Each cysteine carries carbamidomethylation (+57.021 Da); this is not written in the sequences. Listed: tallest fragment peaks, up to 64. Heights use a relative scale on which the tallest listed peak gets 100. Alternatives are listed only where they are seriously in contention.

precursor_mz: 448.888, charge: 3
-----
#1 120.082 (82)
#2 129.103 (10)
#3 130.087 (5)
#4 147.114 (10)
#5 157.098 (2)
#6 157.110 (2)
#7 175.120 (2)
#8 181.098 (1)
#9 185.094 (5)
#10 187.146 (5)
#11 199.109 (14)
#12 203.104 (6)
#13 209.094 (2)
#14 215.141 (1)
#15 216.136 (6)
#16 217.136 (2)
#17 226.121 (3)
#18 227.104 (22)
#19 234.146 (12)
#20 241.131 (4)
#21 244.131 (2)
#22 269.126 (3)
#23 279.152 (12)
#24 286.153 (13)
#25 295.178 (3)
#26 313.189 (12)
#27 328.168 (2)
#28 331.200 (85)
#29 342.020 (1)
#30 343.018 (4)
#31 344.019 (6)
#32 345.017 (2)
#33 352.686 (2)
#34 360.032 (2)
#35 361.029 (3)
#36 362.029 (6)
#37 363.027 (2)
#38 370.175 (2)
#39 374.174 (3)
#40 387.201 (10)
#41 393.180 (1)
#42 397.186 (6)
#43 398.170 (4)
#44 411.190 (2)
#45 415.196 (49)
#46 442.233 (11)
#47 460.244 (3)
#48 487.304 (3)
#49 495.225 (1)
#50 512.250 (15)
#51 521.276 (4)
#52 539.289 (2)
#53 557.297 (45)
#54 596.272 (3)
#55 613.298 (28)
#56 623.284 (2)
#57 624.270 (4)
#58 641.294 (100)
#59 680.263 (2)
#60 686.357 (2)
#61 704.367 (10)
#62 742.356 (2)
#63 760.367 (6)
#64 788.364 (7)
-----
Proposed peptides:
1. REEPEFPEPSK, probability 0.99
Elemental formula: C59H89N15O21
Calculated mass: 1343.6357 Da
Explained intensity: 89%
Bonds covered: 9 of 10
Source protein: Serine-rich coiled-coil domain-containing protein 1 (CCSER1, Q9C0I3)
Protein positions: 564-574
Observed mass: 1343.642 Da
Stretches of unproven order: R1-E2
Matched peaks: 641.294: b5; 331.200: y3; 120.082: immonium F; 415.196: b3; 557.297: y5; 613.298: a5; 227.104: int EP; 512.250: b4; 199.109: int EP-CO; 286.153: b2; 234.146: y2; 313.189: y3-H2O; 279.152: y5²⁺; 442.233: y4-H2O; 147.114: y1; 129.103: y1-H2O; 387.201: a3; 704.367: y6; 788.364: b6; 760.367: a6; 216.136: y2-H2O; 397.186: b3-H2O; 185.094: int PS; 130.087: y1-NH3; 398.170: b3-NH3; 624.270: b5-NH3; 460.244: y4; 269.126: b2-NH3; 374.174: int PEF; 411.190: int PEPS; 539.289: y5-H2O; 623.284: b5-H2O; 209.094: int EP-H2O; 157.098: y3-H2O²⁺; 352.686: y6²⁺; 686.357: y6-H2O; 495.225: b4-NH3

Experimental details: Species of origin: Homo sapiens. The peptides result from digestion with trypsin. Note that fragmentation was by HCD.